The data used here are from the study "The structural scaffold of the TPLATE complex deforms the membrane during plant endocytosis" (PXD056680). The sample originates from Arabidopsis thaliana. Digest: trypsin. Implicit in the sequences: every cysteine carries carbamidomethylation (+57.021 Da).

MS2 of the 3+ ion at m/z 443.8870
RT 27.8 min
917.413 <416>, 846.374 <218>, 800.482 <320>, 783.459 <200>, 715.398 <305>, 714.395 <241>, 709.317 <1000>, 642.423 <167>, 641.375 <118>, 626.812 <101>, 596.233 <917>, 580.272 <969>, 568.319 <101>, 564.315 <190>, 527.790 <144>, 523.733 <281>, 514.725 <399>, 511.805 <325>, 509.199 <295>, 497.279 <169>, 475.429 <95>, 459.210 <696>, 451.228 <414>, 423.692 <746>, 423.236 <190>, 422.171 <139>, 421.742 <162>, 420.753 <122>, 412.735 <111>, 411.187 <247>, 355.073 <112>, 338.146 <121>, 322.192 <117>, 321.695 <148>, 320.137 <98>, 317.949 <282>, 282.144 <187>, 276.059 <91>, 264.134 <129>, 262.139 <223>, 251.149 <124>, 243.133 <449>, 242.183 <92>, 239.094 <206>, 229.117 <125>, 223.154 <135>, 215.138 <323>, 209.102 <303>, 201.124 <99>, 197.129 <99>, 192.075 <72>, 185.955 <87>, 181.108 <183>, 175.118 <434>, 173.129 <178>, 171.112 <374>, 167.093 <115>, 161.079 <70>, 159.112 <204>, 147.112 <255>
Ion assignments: y1 (147.11), b2 (171.11), internal-LS-CO (173.13), internal-AH-CO (181.11), internal-LS (201.12), internal-AH (209.10), internal-LE-CO (215.14), internal-HL-CO (223.15), internal-LE (243.13), internal-HL (251.15), y2 (262.14), internal-EAH-H2O (320.14), internal-EAH (338.15), y3 (422.17), y7^2 (423.69), internal-LEAH (451.23), y8^2 (459.21), y4 (509.20), y9-H2O^2 (514.73), y9^2 (523.73), y10^2 (580.27), y5 (596.23), y6 (709.32), y7 (846.37), y8 (917.41)
Peptide: GILEAHLSSCDK (prob. 99%)
Modifications: only the fixed ones
Backbone bonds with an ion: 10 of 11
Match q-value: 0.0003
From protein: Uncharacterized protein (C24_LOCUS3495, A0A5S9WLY5)
Location: 964-975
Protein's organism: Arabidopsis thaliana
Observed mass: 1328.639 Da